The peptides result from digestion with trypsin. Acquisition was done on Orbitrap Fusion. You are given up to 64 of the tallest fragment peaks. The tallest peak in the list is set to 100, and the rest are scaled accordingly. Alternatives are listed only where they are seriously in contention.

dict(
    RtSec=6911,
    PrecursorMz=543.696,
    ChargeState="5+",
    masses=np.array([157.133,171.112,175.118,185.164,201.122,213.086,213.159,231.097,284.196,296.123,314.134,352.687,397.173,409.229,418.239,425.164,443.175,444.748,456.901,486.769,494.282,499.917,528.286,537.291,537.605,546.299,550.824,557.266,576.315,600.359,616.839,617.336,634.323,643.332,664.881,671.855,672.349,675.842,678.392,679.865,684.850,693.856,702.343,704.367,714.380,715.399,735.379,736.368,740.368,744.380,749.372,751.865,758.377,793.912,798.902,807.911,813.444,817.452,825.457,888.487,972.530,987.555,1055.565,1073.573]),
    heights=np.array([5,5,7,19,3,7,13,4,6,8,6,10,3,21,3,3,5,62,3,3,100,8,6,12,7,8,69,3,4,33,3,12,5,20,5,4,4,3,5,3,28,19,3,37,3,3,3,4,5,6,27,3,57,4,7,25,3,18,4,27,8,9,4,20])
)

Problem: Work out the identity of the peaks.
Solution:
y1 +R	175.118
y3 +KD	418.239
y4 +Q	546.299
y5 +A	617.336
y6 +S	704.367
y6++	352.687
y7 +L	817.452
y7++	409.229
y8 +A	888.487
y8++	444.748
y9 +V	987.555
y9++	494.282
y10++ +I	550.824
y11++ +V	600.359
y12++ +E	664.881
y13++ +T	715.399
b2 +IG	171.112
b6	678.392
b7 +F	825.457
b8 +F	972.530
b8++	486.769
b9 +T	1073.573
b9++	537.291
b11++ +PD	643.332
b12++ +T	693.856
b13++ +E	758.377
b14++ +V	807.911
y4-H2O	528.286
b9-H2O	1055.565
b11-H2O++	634.323
b12-H2O++	684.850
b13-H2O++	749.372
b14-H2O++	798.902
VI-CO internal	185.164
LS internal	201.122
PD internal	213.086
VI internal	213.159
TE internal	231.097
IVA internal	284.196
TPD-H2O internal	296.123
TPD internal	314.134
PDTE internal	443.175

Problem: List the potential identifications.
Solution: IGKLEHFFTPDTEVIVALSAQKDR, probability 0.99

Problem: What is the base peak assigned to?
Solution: The signal at m/z 494.282 is annotated y9++: the last 9 residues (VALSAQKDR), charge 2+.